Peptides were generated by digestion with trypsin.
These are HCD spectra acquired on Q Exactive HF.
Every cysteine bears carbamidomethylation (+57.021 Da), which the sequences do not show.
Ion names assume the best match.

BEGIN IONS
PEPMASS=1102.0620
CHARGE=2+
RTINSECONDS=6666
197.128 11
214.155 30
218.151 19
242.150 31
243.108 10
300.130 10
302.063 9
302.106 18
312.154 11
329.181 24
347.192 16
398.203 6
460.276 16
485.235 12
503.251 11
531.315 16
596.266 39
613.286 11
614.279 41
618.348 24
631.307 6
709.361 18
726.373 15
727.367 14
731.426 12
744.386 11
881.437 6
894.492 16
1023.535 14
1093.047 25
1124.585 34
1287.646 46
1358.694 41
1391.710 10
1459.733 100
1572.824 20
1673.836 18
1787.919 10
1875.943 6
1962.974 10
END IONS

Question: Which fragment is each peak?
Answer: {"218.151": "y2", "347.192": "y3", "460.276": "y4", "531.315": "y5", "618.348": "y6", "731.426": "y7", "894.492": "y8", "1023.535": "y9", "1124.585": "y10", "1287.646": "y11", "1358.694": "y12", "1459.733": "y13", "1572.824": "y14", "1787.919": "y16", "242.150": "b2", "329.181": "b3", "631.307": "b6", "744.386": "b7", "312.154": "b3-NH3", "398.203": "b4-H2O", "613.286": "b6-H2O", "614.279": "b6-NH3", "726.373": "b7-H2O", "727.367": "b7-NH3", "214.155": "a2", "1093.047": "prec-H2O 2+"}

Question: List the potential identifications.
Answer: {"QLSSNTITAYTEYLSALEAK": "99%"}

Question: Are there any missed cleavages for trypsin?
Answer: No, none.

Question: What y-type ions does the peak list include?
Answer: y2, y3, y4, y5, y6, y7, y8, y9, y10, y11, y12, y13, y14 and y16.